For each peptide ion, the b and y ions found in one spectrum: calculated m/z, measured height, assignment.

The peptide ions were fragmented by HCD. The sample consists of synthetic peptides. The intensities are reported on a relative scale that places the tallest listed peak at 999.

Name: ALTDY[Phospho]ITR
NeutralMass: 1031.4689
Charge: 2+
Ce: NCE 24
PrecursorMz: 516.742
data:
- [175.119, 30, "y1"]
- [185.128, 330, "b2"]
- [276.167, 50, "y2"]
- [286.176, 70, "b3"]
- [389.251, 30, "y3"]
- [401.203, 10, "b4"]
- [424.681, 619, "y6(2+)"]
- [481.223, 110, "y7(2+)"]
- [632.280, 110, "y4"]
- [644.233, 10, "b5"]
- [747.307, 270, "y5"]
- [848.355, 999, "y6"]
- [858.365, 10, "b7"]

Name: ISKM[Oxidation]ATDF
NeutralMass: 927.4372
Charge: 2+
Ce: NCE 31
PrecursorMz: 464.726
data:
- [166.086, 999, "y1"]
- [201.123, 150, "b2"]
- [281.113, 410, "y2"]
- [324.673, 20, "b6(2+)"]
- [329.218, 90, "b3"]
- [382.186, 50, "b7(2+)"]
- [476.254, 50, "b4"]
- [547.291, 60, "b5"]
- [600.233, 100, "y5"]
- [648.339, 80, "b6"]
- [728.328, 250, "y6"]
- [763.365, 190, "b7"]
- [815.360, 879, "y7"]

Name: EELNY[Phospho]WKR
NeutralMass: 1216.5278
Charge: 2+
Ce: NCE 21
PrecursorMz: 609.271
data:
- [175.119, 240, "y1"]
- [259.092, 250, "b2"]
- [303.214, 40, "y2"]
- [372.177, 70, "b3"]
- [423.687, 40, "y5(2+)"]
- [480.229, 999, "y6(2+)"]
- [486.219, 30, "b4"]
- [489.293, 170, "y3"]
- [544.750, 260, "y7(2+)"]
- [729.249, 30, "b5"]
- [732.323, 170, "y4"]
- [846.366, 380, "y5"]
- [959.450, 280, "y6"]
- [1043.423, 30, "b7"]

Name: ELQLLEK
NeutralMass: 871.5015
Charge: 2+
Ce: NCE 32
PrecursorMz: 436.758
data:
- [147.113, 749, "y1"]
- [243.134, 250, "b2"]
- [276.155, 867, "y2"]
- [315.695, 15, "y5(2+)"]
- [371.193, 59, "b3"]
- [372.237, 15, "y6(2+)"]
- [389.239, 984, "y3"]
- [484.277, 88, "b4"]
- [502.324, 999, "y4"]
- [630.382, 500, "y5"]
- [743.466, 73, "y6"]

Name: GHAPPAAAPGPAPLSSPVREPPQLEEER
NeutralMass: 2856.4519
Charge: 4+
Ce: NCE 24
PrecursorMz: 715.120
data:
- [195.088, 10, "b2"]
- [266.125, 20, "b3"]
- [301.656, 50, "b7(2+)"]
- [304.162, 10, "y2"]
- [337.174, 60, "b8(2+)"]
- [385.701, 30, "b9(2+)"]
- [414.212, 50, "b10(2+)"]
- [462.738, 40, "b11(2+)"]
- [498.257, 40, "b12(2+)"]
- [499.251, 10, "y8(2+)"]
- [531.267, 30, "b6"]
- [602.305, 190, "b7"]
- [621.658, 170, "y16(3+)"]
- [645.337, 40, "y17(3+)"]
- [673.342, 609, "b8"]
- [677.688, 120, "y18(3+)"]
- [696.695, 20, "y19(3+)"]
- [729.046, 999, "y20(3+)"]
- [739.884, 30, "y12(2+)"]
- [752.725, 60, "y21(3+)"]
- [783.400, 30, "y13(2+)"]
- [826.916, 80, "y14(2+)"]
- [827.416, 130, "b10"]
- [864.785, 20, "y25(3+)"]
- [883.458, 30, "y15(2+)"]
- [931.984, 440, "y16(2+)"]
- [967.503, 30, "y17(2+)"]
- [995.506, 40, "b12"]
- [997.495, 20, "y8"]
- [1016.029, 180, "y18(2+)"]
- [1044.540, 110, "y19(2+)"]
- [1093.066, 180, "y20(2+)"]

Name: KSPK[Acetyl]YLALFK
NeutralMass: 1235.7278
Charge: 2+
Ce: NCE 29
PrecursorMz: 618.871
data:
- [147.113, 210, "y1"]
- [216.134, 120, "b2"]
- [294.181, 330, "y2"]
- [380.224, 10, "b6(2+)"]
- [407.265, 70, "y3"]
- [415.742, 20, "b7(2+)"]
- [478.302, 60, "y4"]
- [511.308, 999, "y8(2+)"]
- [545.818, 50, "b9(2+)"]
- [554.824, 160, "y9(2+)"]
- [591.386, 50, "y5"]
- [754.450, 90, "y6"]
- [759.440, 20, "b6"]
- [830.477, 120, "b7"]
- [924.555, 50, "y7"]
- [943.561, 220, "b8"]
- [1021.608, 519, "y8"]
- [1090.630, 130, "b9"]
- [1108.640, 240, "y9"]

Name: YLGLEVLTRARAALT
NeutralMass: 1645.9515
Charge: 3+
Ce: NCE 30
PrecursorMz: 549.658
data:
- [277.155, 50, "b2"]
- [334.176, 20, "b3"]
- [536.335, 30, "y10(2+)"]
- [600.857, 50, "y11(2+)"]
- [657.399, 40, "y12(2+)"]
- [685.909, 999, "y13(2+)"]
- [742.451, 160, "y14(2+)"]

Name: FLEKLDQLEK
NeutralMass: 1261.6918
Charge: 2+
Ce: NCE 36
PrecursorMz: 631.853
data:
- [147.113, 599, "y1"]
- [261.160, 869, "b2"]
- [276.155, 400, "y2"]
- [389.239, 260, "y3"]
- [390.202, 150, "b3"]
- [437.256, 230, "y7(2+)"]
- [501.777, 110, "y8(2+)"]
- [517.298, 410, "y4"]
- [518.297, 150, "b4"]
- [558.319, 260, "y9(2+)"]
- [631.381, 210, "b5"]
- [632.325, 759, "y5"]
- [745.409, 999, "y6"]
- [746.408, 450, "b6"]
- [873.504, 689, "y7"]
- [874.467, 430, "b7"]
- [987.551, 70, "b8"]
- [1002.547, 869, "y8"]
- [1115.631, 100, "y9"]

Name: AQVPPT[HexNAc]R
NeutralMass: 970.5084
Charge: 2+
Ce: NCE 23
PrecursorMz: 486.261
data:
- [200.103, 759, "b2"]
- [299.171, 280, "b3"]
- [337.179, 240, "y4(2+)"]
- [386.714, 50, "y5(2+)"]
- [576.299, 30, "y3"]
- [673.352, 999, "y4"]
- [772.420, 310, "y5"]

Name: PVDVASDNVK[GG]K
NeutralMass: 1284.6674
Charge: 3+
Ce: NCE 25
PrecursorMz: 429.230
data:
- [147.113, 200, "y1"]
- [197.128, 280, "b2"]
- [244.663, 50, "y3(2+)"]
- [301.685, 70, "y4(2+)"]
- [312.155, 470, "b3"]
- [359.198, 70, "y5(2+)"]
- [389.251, 889, "y2"]
- [402.714, 90, "y6(2+)"]
- [411.224, 999, "b4"]
- [438.233, 60, "y7(2+)"]
- [482.261, 649, "b5"]
- [487.767, 40, "y8(2+)"]
- [488.319, 360, "y3"]
- [569.293, 150, "b6"]
- [570.288, 30, "b10(2+)"]
- [602.362, 360, "y4"]
- [684.320, 380, "b7"]
- [717.389, 270, "y5"]
- [798.363, 290, "b8"]
- [804.421, 290, "y6"]
- [875.458, 180, "y7"]
- [897.431, 50, "b9"]

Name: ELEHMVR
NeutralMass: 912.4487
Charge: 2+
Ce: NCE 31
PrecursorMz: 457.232
data:
- [175.119, 380, "y1"]
- [243.134, 190, "b2"]
- [271.647, 999, "y4(2+)"]
- [274.187, 360, "y2"]
- [336.168, 210, "y5(2+)"]
- [372.177, 10, "b3"]
- [392.710, 240, "y6(2+)"]
- [405.228, 949, "y3"]
- [509.235, 40, "b4"]
- [542.287, 979, "y4"]
- [640.276, 30, "b5"]
- [671.329, 969, "y5"]
- [739.344, 20, "b6"]
- [784.413, 70, "y6"]